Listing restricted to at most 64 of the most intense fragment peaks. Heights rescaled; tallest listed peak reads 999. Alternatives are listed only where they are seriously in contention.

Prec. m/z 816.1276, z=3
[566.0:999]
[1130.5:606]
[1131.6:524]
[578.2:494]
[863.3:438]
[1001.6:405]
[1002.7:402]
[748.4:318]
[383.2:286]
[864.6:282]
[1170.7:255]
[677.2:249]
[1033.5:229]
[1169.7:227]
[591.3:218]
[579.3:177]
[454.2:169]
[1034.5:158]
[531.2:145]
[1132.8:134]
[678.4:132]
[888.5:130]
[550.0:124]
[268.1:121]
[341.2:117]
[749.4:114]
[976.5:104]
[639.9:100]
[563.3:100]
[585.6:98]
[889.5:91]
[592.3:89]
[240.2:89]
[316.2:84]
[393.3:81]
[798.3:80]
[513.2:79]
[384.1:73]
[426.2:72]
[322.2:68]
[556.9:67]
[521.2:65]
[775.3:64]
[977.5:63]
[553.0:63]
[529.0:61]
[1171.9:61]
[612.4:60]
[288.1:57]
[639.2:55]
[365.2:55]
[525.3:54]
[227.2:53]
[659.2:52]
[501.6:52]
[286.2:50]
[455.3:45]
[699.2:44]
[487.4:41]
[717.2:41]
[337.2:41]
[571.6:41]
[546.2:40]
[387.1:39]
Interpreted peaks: 322.2 y2, 393.3 y3, 521.2 y4, 578.2 y5, 677.2 y6, 748.4 y7, 863.3 y8, 976.5 y9, 1033.5 y10, 1130.5 y11, 566.0 y11++, 227.2 b2, 341.2 b3, 454.2 b4, 591.3 b5, 775.3 b7, 888.5 b8, 1001.6 b9, 550.0 b10++, 1169.7 b11, 585.6 b11++, 556.9 y11-H2O++, 426.2 a4, 563.3 a5, 455.3 b4 13C, 579.3 y5 13C, 592.3 b5 13C, 678.4 y6 13C, 749.4 y7 13C, 889.5 b8 13C, 977.5 y9 13C, 1034.5 y10 13C, 1131.6 y11 13C
Sequence: IINIHPSLLPAFPGIDAVGQAFR
Conf.: 0.99
Calculated monoisotopic mass: 2445.3532 Da; Precursor error: +3.2 ppm; Intensity explained: 69%; From protein: Phosphoribosylglycinamide formyltransferase (purN, P12040); Position in protein: 105-127; Taxon: Bacillus subtilis; Order not shown by the fragments: P6-S7, F22-R23

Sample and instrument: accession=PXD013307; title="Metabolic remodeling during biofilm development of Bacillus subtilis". The sample material stems from Bacillus subtilis subsp. subtilis NCIB 3610 = ATCC 6051 = DSM 10. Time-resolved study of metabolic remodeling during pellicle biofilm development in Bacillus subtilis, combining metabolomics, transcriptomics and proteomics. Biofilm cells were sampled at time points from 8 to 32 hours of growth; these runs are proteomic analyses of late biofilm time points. The sample: strain: NCIB 3610; material: pellicle biofilm cells; time: 28 h. The digest was prepared with trypsin. Precursors were fragmented using HCD. Expect fragment mass errors of up to 0.5 m/z.